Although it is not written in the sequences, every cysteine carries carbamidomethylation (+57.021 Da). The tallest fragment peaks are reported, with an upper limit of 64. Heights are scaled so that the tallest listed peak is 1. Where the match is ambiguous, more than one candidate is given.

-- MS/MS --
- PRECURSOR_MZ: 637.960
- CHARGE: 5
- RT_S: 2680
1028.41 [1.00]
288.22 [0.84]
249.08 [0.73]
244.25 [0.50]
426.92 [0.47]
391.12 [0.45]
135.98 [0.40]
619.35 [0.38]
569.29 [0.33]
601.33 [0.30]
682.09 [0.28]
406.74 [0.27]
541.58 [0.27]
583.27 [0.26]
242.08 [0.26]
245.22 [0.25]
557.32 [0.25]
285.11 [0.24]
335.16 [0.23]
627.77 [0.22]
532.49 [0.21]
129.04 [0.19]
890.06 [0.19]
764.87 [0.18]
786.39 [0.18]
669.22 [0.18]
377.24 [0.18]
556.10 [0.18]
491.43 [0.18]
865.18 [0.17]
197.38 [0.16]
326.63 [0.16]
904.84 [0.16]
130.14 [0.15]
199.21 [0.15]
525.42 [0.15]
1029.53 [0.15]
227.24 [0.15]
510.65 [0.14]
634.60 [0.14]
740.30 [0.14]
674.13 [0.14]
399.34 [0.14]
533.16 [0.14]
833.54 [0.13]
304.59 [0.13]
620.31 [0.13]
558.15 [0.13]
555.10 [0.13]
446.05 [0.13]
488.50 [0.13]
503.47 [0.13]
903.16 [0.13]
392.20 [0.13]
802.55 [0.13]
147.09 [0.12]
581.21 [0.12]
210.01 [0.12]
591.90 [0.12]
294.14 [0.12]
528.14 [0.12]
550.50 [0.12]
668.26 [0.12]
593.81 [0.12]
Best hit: HRPYNLAETVLILHYLAQYHALPIALR
Posterior probability: 99%
Modified residues: none
Calculated monoisotopic mass: 3184.7662 Da
Backbone bonds with an ion: 11 of 26
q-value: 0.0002
Organism: Drosophila melanogaster
Order not fixed by the main ion series: H1-R2, Y4-N5, L6-A7, T9-I12, Y15-H20, A21-L22, P23-A25, L26-R27
Annotation:
288.22,y2
569.29,y5
377.24,y7²⁺
764.87,y13²⁺
833.54,y14²⁺
556.10,y14³⁺
890.06,y15²⁺
593.81,y15³⁺
294.14,b2
391.12,b3
668.26,b5
426.92,b7²⁺
491.43,b8²⁺
669.22,y17³⁺ or b17³⁺
634.60,parent-H2O⁵⁺
135.98,imm(Y)
392.20,b3 isotope

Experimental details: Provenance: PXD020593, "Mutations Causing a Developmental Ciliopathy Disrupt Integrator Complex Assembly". The study's record names Drosophila melanogaster and Homo sapiens. The sample: strain: S2. The protease used was trypsin. The instrument was Orbitrap Fusion. Fragments were measured at unit resolution, so match them within 0.5 m/z.